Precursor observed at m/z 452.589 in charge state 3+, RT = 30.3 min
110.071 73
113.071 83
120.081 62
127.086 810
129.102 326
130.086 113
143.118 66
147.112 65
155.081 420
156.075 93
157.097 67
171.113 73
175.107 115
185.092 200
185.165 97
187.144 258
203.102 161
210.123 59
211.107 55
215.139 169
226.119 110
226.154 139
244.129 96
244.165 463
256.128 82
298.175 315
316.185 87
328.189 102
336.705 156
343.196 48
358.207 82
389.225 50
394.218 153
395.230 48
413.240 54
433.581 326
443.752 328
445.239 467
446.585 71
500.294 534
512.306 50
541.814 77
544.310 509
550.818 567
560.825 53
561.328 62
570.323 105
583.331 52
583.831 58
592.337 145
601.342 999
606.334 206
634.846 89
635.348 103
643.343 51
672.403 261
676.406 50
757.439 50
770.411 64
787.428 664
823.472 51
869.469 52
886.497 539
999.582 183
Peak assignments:
a2	127.09
y1-H2O	129.10
y1-NH3	130.09
y1	147.11
b2	155.08
internal TT-CO	175.11
internal TT-H2O	185.09
internal TL-CO	187.14
internal TT	203.10
internal TL	215.14
y2-H2O	226.15
internal DK	244.13
y2	244.17
b3	256.13
internal TTL-H2O	298.18
internal TTL	316.19
y6-NH3++	328.19
y6++	336.71
internal VDK	343.20
y3	358.21
y7++	394.22
internal PTTL	413.24
y12+++	433.58
y8++	443.75
y4	445.24
precursor-H2O+++	446.59
y9++	500.29
internal PTTLV	512.31
y10-H2O++	541.81
y5	544.31
y10++	550.82
y11-H2O++	592.34
y11++	601.34
y6	672.40
y7	787.43
y8-NH3	869.47
y8	886.50
y9	999.58
Match: GPTTLVDKVSNPK - 99%
Modifications: none
Formula: C59H102N16O20
Monoisotopic mass: 1354.7456 Da
Explained intensity: 84%
Bond coverage: 12 of 12
From protein: Nuclear pore complex protein Nup50 (NUP50, Q9UKX7)
Residues: 120-132
Taxon: Homo sapiens
Residues the ladder does not order: none

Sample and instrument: Species: Homo sapiens. Method used for fragmentation: HCD.